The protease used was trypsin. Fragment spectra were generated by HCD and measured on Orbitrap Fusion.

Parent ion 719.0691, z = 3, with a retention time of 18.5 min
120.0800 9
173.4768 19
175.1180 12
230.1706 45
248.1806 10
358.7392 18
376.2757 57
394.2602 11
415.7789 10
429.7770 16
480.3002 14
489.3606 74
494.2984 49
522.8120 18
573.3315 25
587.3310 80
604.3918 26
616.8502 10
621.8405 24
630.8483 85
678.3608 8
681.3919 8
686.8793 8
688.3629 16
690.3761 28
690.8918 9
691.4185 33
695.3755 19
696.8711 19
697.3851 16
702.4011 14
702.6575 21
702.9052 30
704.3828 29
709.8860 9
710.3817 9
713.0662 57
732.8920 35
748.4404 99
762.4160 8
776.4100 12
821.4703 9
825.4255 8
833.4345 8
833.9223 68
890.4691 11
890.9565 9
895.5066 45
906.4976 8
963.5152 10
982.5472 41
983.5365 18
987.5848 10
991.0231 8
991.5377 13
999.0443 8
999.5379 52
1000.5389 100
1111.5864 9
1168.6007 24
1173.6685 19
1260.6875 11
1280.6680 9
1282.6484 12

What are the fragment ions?
m/z 120.0800: imm(F)
m/z 230.1706: cleaved tag
m/z 358.7392: b2(2+)
m/z 376.2757: y1
m/z 394.2602: b3(2+)
m/z 429.7770: b4(2+)
m/z 489.3606: y2
m/z 494.2984: b5(2+)
m/z 522.8120: b6(2+)
m/z 587.3310: b7(2+)
m/z 604.3918: y3
m/z 621.8405: b8-H2O(2+)
m/z 630.8483: b8(2+)
m/z 691.4185: y4
m/z 695.3755: b9-H2O(2+)
m/z 704.3828: b9(2+)
m/z 713.0662: p-H2O(3+)
m/z 732.8920: b10(2+)
m/z 748.4404: y5
m/z 776.4100: b11(2+)
m/z 833.9223: b12(2+)
m/z 890.4691: b13(2+)
m/z 895.5066: y6
m/z 982.5472: y7
m/z 987.5848: b5
m/z 1111.5864: y8
m/z 1168.6007: y9
m/z 1173.6685: b7
m/z 1260.6875: b8

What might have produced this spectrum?
[TMT6plex]-K[TMT6plex]EAAEGESFGSDLK[TMT6plex]
Match confidence: secure, 99%
Alternative assignments: none

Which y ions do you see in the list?
y1, y2, y3, y4, y5, y6, y7, y8 and y9.

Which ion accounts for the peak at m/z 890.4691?
m/z 890.4691 is due to b13(2+), that is, the first 13 residues (KEAAEGESFGSDL), charge 2+.

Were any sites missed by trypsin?
It contains 1, located after K1.